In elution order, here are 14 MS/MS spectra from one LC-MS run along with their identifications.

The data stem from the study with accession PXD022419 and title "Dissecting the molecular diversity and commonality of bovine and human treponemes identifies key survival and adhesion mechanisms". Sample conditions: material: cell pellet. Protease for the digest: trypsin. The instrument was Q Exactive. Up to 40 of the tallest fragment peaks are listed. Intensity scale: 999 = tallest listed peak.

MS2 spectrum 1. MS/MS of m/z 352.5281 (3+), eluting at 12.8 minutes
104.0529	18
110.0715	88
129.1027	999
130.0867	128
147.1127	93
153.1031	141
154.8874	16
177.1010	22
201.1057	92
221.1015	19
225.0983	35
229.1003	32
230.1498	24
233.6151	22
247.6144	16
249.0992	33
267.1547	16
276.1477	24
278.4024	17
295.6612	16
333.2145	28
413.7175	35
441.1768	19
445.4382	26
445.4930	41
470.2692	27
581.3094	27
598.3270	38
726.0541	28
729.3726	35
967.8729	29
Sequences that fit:
- TKPMQHSVK: very strong
Mods: none
Measured neutral mass: 1054.562 Da
Order not fixed by the main ion series: T1-K2, S7-V8
Peaks accounted for: 129.1027 y1-H2O, 130.0867 y1-NH3, 147.1127 y1, 110.0715 H immonium, 598.3270 y5, 413.7175 y7++, 729.3726 y6, 333.2145 y3, 470.2692 y4, 581.3094 y5-NH3, 276.1477 y7+++, 230.1498 b2, 104.0529 M immonium

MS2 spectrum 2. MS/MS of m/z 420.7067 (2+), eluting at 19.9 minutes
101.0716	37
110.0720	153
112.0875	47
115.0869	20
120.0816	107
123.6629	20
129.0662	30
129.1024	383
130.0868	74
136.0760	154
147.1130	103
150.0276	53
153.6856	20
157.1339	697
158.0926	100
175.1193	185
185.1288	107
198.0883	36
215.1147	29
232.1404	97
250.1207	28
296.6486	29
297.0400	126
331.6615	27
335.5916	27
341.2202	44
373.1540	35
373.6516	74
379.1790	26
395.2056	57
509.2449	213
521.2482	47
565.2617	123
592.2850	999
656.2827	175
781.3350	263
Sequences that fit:
- AIM(ox)NYGR: very strong
Mods: oxidation on M3
Measured neutral mass: 839.399 Da
Order not fixed by the main ion series: A1-I2
Peaks accounted for: 592.2850 y5-CH4SO, 157.1339 a2, 509.2449 y4, 175.1193 y1, 656.2827 y5, 136.0760 Y immonium, 185.1288 b2, 158.0926 y1-NH3, 232.1404 y2, 395.2056 y3, 112.0875 R-NH3 immonium, 215.1147 y2-NH3

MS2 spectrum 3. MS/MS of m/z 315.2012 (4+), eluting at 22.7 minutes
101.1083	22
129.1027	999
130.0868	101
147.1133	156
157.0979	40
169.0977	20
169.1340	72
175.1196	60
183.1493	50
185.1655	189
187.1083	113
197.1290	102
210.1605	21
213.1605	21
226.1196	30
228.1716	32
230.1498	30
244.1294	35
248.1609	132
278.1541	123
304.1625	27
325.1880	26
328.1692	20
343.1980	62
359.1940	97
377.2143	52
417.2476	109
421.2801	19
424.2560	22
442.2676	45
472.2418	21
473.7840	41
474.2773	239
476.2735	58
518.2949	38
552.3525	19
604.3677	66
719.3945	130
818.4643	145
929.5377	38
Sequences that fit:
- VLVKVDKVETK: very strong
Mods: none
Measured neutral mass: 1256.776 Da
Order not fixed by the main ion series: V1-L2, V8-E9
Peaks accounted for: 129.1027 y1-H2O, 185.1655 a2, 147.1133 y1, 818.4643 y7, 248.1609 y2, 719.3945 y6, 130.0868 y1-NH3, 359.1940 y3-H2O, 604.3677 y5, 343.1980 internal KVD, 476.2735 y4, 442.2676 internal VKVD, 473.7840 y8++, 929.5377 y8-NH3, 230.1498 y2-H2O, 101.1083 K immonium, 472.2418 internal DKVE, 213.1605 b2

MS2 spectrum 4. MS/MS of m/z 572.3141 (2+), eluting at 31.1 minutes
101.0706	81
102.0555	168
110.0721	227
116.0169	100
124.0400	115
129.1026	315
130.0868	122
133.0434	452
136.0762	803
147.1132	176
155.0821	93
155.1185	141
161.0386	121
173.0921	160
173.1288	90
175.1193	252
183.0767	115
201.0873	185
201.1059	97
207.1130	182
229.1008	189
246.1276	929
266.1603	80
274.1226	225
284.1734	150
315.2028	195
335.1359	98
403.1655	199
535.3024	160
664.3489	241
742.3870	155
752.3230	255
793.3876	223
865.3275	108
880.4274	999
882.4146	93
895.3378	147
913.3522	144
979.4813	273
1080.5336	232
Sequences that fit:
- EAVYNAIVHK: strong
Mods: none
Measured neutral mass: 1142.614 Da
Order not fixed by the main ion series: E1-A2, V3-V8
Peaks accounted for: 136.0762 Y immonium, 129.1026 y1-H2O, 979.4813 b9-H2O, 110.0721 H immonium, 201.0873 b2, 147.1132 y1, 102.0555 a1, 173.0921 a2, 284.1734 y2, 130.0868 y1-NH3, 183.0767 b2-H2O, 266.1603 y2-H2O

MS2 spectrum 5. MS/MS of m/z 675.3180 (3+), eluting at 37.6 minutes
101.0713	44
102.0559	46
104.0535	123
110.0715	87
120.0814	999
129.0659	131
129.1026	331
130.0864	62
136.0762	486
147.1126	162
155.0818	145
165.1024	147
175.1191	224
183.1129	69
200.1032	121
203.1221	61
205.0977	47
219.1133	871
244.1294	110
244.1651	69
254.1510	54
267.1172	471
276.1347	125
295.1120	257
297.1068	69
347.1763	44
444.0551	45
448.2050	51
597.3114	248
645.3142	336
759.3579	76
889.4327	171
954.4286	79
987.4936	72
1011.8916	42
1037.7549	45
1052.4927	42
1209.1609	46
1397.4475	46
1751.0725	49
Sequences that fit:
- AGAFGVDKDGTM(ox)VNPANGMR: strong
Mods: oxidation on M12
Measured neutral mass: 2022.932 Da
Order not fixed by the main ion series: A1-G2, F4-V13, P15-M19
Peaks accounted for: 120.0814 F immonium, 645.3142 y6, 175.1191 y1, 129.0659 b2, 276.1347 internal GAF, 104.0535 M immonium, 200.1032 b3, 759.3579 y7, 101.0713 a2

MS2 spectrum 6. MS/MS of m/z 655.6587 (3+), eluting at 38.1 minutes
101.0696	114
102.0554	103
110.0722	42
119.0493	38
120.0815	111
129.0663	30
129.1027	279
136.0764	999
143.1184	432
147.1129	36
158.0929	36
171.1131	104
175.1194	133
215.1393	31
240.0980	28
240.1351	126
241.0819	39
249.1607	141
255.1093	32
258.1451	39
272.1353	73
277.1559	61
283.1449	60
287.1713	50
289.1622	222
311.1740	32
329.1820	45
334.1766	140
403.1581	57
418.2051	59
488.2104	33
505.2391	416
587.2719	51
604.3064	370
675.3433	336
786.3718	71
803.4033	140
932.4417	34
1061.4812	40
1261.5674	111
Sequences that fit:
- GLYLEKAEEEQAVSENR: very strong
Mods: none
Measured neutral mass: 1963.954 Da
Order not fixed by the main ion series: G1-L2, L4-K6, A7-E8
Peaks accounted for: 136.0764 Y immonium, 143.1184 a2, 505.2391 y4, 604.3064 y5, 675.3433 y6, 289.1622 y2, 249.1607 internal LY-CO, 334.1766 b3, 803.4033 y7, 175.1194 y1, 240.1351 internal EK-H2O, 101.0696 Q immonium, 1261.5674 y11, 171.1131 b2, 102.0554 E immonium, 272.1353 y2-NH3, 786.3718 y7-NH3, 277.1559 internal LY, 418.2051 y3, 329.1820 internal EKA, 1061.4812 y9, 258.1451 internal EK, 158.0929 y1-NH3, 932.4417 y8, 488.2104 y4-NH3, 311.1740 internal EKA-H2O

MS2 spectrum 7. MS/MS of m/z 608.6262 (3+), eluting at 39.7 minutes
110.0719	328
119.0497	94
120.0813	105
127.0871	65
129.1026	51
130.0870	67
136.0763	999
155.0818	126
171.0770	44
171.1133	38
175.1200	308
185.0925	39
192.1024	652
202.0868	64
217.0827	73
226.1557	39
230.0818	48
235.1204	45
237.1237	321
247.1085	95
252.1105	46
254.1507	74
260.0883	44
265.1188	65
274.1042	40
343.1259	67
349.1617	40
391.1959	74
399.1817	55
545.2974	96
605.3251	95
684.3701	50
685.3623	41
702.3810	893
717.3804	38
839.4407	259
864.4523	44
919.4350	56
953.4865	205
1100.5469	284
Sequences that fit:
- YTTDGSVFNHPTITDR: very strong
Mods: none
Measured neutral mass: 1822.857 Da
Order not fixed by the main ion series: Y1-T2, T3-V7, T12-I13, T14-D15
Peaks accounted for: 136.0763 Y immonium, 702.3810 y6, 110.0719 H immonium, 237.1237 a2, 175.1200 y1, 1100.5469 y9, 839.4407 y7, 953.4865 y8, 120.0813 F immonium, 247.1085 b2-H2O, 605.3251 y5, 391.1959 y3, 217.0827 internal TD, 265.1188 b2, 399.1817 internal FNH, 684.3701 y6-H2O, 252.1105 internal NH, 235.1204 internal HP, 260.0883 internal DGS, 685.3623 y6-NH3, 349.1617 internal NHP, 274.1042 internal TDG
Probable second peptide in the scan: GPVVFTAPTAEK, charge 2, m/z 608.84; its peaks: 155.0818 b2, 254.1507 b3, 545.2974 y5, 717.3804 y7, 864.4523 y8

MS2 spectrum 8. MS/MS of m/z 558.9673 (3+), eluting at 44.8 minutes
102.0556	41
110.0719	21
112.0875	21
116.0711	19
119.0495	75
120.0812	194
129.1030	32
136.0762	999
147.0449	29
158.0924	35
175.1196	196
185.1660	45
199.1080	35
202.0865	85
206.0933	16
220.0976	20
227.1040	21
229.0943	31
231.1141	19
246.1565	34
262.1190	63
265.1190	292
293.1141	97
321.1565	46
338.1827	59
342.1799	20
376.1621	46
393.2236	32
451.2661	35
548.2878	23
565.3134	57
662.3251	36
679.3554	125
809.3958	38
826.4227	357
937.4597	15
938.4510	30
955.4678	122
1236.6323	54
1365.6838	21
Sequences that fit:
- IVPETLSVGRDDFAR: strong
Mods: none
Measured neutral mass: 1673.880 Da
Order not fixed by the main ion series: I1-P3, T5-D12
Peaks accounted for: 175.1196 y1, 120.0812 F immonium, 1236.6323 y11, 185.1660 a2, 102.0556 E immonium, 158.0924 y1-NH3, 246.1565 y2, 393.2236 y3, 1365.6838 y12, 112.0875 R-NH3 immonium
Probable second peptide in the scan: YEFNNIYR, charge 2, m/z 559.77; its peaks: 293.1141 b2, 338.1827 y2, 451.2661 y3, 565.3134 y4, 679.3554 y5, 826.4227 y6, 955.4678 y7

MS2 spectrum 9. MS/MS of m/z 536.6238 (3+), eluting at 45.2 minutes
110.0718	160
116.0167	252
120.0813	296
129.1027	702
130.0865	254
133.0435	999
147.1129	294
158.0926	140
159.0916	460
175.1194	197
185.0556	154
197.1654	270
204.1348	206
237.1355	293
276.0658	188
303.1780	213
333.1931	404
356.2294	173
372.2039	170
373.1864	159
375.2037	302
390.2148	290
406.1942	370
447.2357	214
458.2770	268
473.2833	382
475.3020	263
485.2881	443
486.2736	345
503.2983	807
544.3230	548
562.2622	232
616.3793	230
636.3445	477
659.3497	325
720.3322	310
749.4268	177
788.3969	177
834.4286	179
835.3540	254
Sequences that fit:
- VHTALNLAEDAGLAGR: very strong
Mods: none
Measured neutral mass: 1606.850 Da
Order not fixed by the main ion series: V1-H2, T3-N6, G12-L13, A14-G15
Peaks accounted for: 544.3230 y6, 636.3445 b6, 473.2833 y5, 659.3497 y7, 237.1355 b2, 303.1780 y3, 175.1194 y1, 788.3969 y8, 749.4268 b7, 110.0718 H immonium, 158.0926 y1-NH3

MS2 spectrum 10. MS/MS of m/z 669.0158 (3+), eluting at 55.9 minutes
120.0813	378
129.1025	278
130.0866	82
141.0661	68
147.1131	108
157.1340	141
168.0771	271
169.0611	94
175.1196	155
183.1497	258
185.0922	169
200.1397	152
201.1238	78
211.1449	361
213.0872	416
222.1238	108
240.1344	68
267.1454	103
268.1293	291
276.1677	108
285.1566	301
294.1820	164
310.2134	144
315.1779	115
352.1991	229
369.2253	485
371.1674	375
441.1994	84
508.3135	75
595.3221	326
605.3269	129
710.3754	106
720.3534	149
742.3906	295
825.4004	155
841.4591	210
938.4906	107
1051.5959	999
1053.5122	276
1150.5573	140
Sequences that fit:
- NIAEKPDVASFIDISETR: strong
Mods: none
Measured neutral mass: 2004.026 Da
Order not fixed by the main ion series: N1-A9, S10-I12, I14-E16
Peaks accounted for: 120.0813 F immonium, 175.1196 y1, 200.1397 a2, 720.3534 y6, 605.3269 y5, 276.1677 y2, 938.4906 b9
Probable second peptide in the scan: IAPDLDSDTLFK, charge 2, m/z 667.85; its peaks: 147.1131 y1, 294.1820 y2, 508.3135 y4, 710.3754 y6, 825.4004 y7, 1053.5122 y9

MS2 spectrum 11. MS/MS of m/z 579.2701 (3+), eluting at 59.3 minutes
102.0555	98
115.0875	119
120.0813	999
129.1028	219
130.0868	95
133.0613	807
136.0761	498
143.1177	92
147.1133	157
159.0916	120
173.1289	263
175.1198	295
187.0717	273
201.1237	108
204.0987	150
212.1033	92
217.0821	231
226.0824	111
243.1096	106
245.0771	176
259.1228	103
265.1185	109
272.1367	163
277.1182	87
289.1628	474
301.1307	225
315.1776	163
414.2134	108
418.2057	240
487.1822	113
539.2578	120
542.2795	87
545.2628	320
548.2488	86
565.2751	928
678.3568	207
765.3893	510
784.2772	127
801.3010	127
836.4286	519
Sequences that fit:
- DENQQDAVASIFENR: very strong
Mods: none
Measured neutral mass: 1734.788 Da
Order not fixed by the main ion series: D1-E2, N3-Q4, Q5-A7
Peaks accounted for: 120.0813 F immonium, 565.2751 y4, 836.4286 y7, 765.3893 y6, 289.1628 y2, 175.1198 y1, 187.0717 internal DA, 173.1289 internal SI-CO, 418.2057 y3, 217.0821 a2, 678.3568 y5, 245.0771 b2, 272.1367 y2-NH3, 801.3010 b7, 784.2772 b7-NH3, 487.1822 b4, 201.1237 internal SI, 243.1096 internal NQ, 102.0555 E immonium, 277.1182 internal FE, 548.2488 y4-NH3

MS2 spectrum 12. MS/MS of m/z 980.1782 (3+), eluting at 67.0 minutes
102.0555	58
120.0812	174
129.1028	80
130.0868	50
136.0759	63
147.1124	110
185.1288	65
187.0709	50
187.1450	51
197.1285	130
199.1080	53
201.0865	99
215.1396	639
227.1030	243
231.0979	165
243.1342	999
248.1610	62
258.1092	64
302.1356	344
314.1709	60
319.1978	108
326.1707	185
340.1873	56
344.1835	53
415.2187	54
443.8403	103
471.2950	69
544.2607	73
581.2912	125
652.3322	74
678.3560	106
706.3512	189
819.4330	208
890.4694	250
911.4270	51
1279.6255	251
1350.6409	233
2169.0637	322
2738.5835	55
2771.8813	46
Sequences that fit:
- IEITEALPELTAGHIAPESSNIAFDATK: strong
- IETIEALPELTAGHIAPESSNIAFDATK: very weak
Mods: none
Measured neutral mass: 2937.513 Da
Order not fixed by the main ion series: I1-E2, I3-L7, P8-I15, P17-I22, F24-D25
Peaks accounted for (first sequence): 243.1342 b2, 215.1396 a2, 302.1356 internal TEA, 2169.0637 y21, 1279.6255 y12, 227.1030 internal PE, 1350.6409 y13, 326.1707 internal EIT-H2O, 120.0812 F immonium, 231.0979 internal TE, 581.2912 y5, 147.1124 y1, 319.1978 y3, 201.0865 internal EA, 129.1028 y1-H2O, 652.3322 y6, 185.1288 internal AL, 248.1610 y2, 314.1709 internal EAL, 102.0555 E immonium, 340.1873 internal LPE, 415.2187 internal ITEA, 344.1835 internal EIT, 199.1080 internal PE-CO, 130.0868 y1-NH3, 187.0709 internal DA

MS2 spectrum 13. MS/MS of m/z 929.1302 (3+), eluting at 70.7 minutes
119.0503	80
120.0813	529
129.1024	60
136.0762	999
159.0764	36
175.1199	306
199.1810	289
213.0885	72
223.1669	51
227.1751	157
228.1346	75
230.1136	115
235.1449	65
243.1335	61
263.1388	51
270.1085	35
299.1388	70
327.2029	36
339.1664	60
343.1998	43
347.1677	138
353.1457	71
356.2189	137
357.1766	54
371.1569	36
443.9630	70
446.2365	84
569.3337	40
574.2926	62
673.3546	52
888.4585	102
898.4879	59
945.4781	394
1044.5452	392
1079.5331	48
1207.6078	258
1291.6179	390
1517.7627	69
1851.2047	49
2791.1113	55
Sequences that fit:
- IIELNVTDPDGTFYYVGNTVQVGDR: very strong
Mods: none
Measured neutral mass: 2784.369 Da
Order not fixed by the main ion series: L4-D8, P9-Y14, N18-T19, G23-D24
Peaks accounted for: 136.0762 Y immonium, 120.0813 F immonium, 945.4781 y9, 1044.5452 y10, 175.1199 y1, 199.1810 a2, 1207.6078 y11, 227.1751 b2, 347.1677 y3, 356.2189 b3, 888.4585 y8, 446.2365 y4, 228.1346 internal LN, 213.0885 internal DP, 235.1449 internal YV-CO, 574.2926 y5, 243.1335 internal IE, 339.1664 internal ELN-H2O, 898.4879 b8, 357.1766 internal ELN, 673.3546 y6, 263.1388 internal YV, 371.1569 internal PDGT, 327.2029 internal LNV, 159.0764 internal GT, 270.1085 internal PDG

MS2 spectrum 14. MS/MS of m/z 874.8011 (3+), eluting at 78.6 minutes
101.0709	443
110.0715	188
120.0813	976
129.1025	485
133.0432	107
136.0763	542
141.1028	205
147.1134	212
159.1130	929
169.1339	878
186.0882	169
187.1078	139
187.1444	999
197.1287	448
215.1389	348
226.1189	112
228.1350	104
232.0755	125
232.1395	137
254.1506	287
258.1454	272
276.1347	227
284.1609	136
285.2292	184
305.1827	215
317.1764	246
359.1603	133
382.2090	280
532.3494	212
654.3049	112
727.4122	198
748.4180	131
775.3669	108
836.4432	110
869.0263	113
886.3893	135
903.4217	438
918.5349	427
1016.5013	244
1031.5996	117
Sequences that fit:
- SVPVGQYTEQIFQNLGLTDKVASK: strong
Mods: none
Measured neutral mass: 2621.381 Da
Order not fixed by the main ion series: S1-V2, V4-N14, G16-L17, T18-D19, K20-V21, A22-S23
Peaks accounted for: 120.0813 F immonium, 159.1130 a2, 136.0763 Y immonium, 129.1025 y1-H2O, 101.0709 Q immonium, 918.5349 y9, 254.1506 internal PVG, 382.2090 internal PVGQ, 258.1454 internal VAS, 305.1827 y3, 147.1134 y1, 532.3494 y5, 187.1078 b2, 284.1609 b3, 748.4180 y7, 1031.5996 y10